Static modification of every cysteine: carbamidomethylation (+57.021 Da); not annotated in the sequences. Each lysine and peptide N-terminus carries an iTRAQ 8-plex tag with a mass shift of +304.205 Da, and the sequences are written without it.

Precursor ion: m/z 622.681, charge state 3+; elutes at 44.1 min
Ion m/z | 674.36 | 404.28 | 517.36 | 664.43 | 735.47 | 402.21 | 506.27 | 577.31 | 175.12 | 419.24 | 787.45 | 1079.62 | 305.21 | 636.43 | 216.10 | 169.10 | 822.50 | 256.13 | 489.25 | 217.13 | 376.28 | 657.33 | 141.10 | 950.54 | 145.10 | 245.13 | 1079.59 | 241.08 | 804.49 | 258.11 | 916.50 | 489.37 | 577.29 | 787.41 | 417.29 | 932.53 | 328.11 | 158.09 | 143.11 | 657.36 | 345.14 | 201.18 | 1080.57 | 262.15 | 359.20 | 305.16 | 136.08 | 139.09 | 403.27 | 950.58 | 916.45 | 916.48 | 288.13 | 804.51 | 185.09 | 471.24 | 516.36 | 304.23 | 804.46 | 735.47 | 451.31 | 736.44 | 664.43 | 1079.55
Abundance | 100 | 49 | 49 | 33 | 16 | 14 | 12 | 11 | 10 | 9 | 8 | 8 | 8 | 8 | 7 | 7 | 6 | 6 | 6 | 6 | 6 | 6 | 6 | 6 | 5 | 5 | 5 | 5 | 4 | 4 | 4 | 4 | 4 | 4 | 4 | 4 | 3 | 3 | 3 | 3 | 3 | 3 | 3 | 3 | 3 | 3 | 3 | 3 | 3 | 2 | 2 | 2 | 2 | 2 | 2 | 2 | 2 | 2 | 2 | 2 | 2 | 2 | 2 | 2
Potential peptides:
  VLFASQEIPASPFR [99%]
Molecular formula: C80[13C]7H136N21[15N]O23 | Calculated mass: 1865.0354 Da | Explained intensity: 73% | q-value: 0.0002 | Protein match: Calponin-homology (CH) domain-containing protein (FLNB, A0ABI7YC43) | Position in protein: 823-836 | Organism: Felis catus | Order not fixed by the main ion series: P12-F13
Interpreted peaks:
mz,ion
141.10,int(PA-CO)
158.09,y1-NH3
169.10,int(PA)
175.12,y1
185.09,int(SP)
216.10,int(SQ)
245.13,y4-NH3^2
258.11,int(QE)
305.16,y2-NH3
345.14,int(SQE)
376.28,a1
402.21,y3-NH3
404.28,b1
419.24,y3
489.25,y4-NH3
489.37,a2
506.27,y4
517.36,b2
577.31,y5
636.43,a3
657.33,y6-NH3
664.43,b3
674.36,y6
735.47,b4
787.45,y7
804.49,b5-H2O
822.50,b5
916.50,y8
932.53,b6-H2O
950.58,b6
1079.62,b7

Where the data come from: Organism: Felis catus. The sample: time: 7 days post-infection. Digestion enzyme: trypsin. The spectra were recorded on TripleTOF 5600.